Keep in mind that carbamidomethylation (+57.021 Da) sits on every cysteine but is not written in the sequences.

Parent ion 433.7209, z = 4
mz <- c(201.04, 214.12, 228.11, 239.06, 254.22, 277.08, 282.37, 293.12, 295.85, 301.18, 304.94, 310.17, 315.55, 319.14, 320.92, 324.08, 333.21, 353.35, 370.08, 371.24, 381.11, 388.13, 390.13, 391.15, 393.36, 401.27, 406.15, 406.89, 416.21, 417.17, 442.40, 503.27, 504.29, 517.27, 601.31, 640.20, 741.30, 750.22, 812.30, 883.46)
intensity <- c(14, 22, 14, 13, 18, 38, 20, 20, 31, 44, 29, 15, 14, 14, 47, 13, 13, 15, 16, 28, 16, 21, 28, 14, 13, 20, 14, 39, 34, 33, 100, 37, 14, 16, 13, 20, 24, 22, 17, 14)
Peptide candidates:
1. YHSFTGGVAATHIGWK, 0.99
Mods: none | Monoisotopic mass: 1730.8529 Da | Precursor mass error: +0.9 ppm | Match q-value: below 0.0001 | Source protein: Demethylmenaquinone methyltransferase (menG, P31113) | Residues the ladder does not order: Y1-H2, F4-G7, W15-K16
Peak assignments: [(301.18, "b2"), (320.92, "y5++"), (333.21, "y2"), (370.08, "b3-H2O"), (371.24, "y6++"), (388.13, "b3"), (390.13, "y3"), (406.89, "y7++"), (416.21, "b8-H2O++"), (442.40, "y8++"), (503.27, "y4"), (504.29, "y4 M+1"), (640.20, "y5"), (741.30, "y6"), (750.22, "b7"), (812.30, "y7"), (883.46, "y8")]

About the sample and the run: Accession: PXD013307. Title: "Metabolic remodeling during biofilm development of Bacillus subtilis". The sample was taken from Bacillus subtilis subsp. subtilis NCIB 3610 = ATCC 6051 = DSM 10. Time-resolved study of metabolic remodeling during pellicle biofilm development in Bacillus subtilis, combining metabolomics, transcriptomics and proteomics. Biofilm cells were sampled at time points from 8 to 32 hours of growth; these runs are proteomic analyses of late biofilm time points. Recorded for this sample: strain: NCIB 3610; material: pellicle biofilm cells; time: 28 h. Protein cleavage by trypsin. Fragmentation used: HCD. Fragment tolerance: 0.5 m/z.